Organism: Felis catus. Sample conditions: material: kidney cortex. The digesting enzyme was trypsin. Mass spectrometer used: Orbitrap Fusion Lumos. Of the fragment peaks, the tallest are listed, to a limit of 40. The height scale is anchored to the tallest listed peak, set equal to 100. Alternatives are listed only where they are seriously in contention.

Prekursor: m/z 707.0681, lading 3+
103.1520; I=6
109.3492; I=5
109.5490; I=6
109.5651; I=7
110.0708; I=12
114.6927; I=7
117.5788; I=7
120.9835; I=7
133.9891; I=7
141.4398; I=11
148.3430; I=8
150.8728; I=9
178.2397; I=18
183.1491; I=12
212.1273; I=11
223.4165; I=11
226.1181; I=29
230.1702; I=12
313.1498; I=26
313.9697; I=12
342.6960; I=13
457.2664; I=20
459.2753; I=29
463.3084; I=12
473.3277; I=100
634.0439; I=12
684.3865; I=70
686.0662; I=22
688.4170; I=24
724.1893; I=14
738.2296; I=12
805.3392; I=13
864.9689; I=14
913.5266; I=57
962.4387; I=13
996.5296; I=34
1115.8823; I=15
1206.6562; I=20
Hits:
1. (+229.16)-TQPQPSQPLPQSQPK(+229.16) - 90%
Mods: a TMT 6/10/11-plex tag on the N-terminus and a TMT 6/10/11-plex tag on K15
Chemical formula: C88[13C]8H157N23[15N]2O28
Theoretical neutral mass: 2118.1839 Da
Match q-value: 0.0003
Source protein: AP2-associated protein kinase 1 (AAK1, A0ABI7ZE85)
Location: 420-434
Observed mass: 2118.182 Da
Ions assigned: 473.3277 = y2 | 688.4170 = y4 | 913.5266 = y6 | 457.2664 = y6²⁺ | 459.2753 = b2 | 684.3865 = b4 | 996.5296 = b7 | 1206.6562 = b9 | 226.1181 = QP internal | 313.1498 = QPS internal | 230.1702 = cleaved tag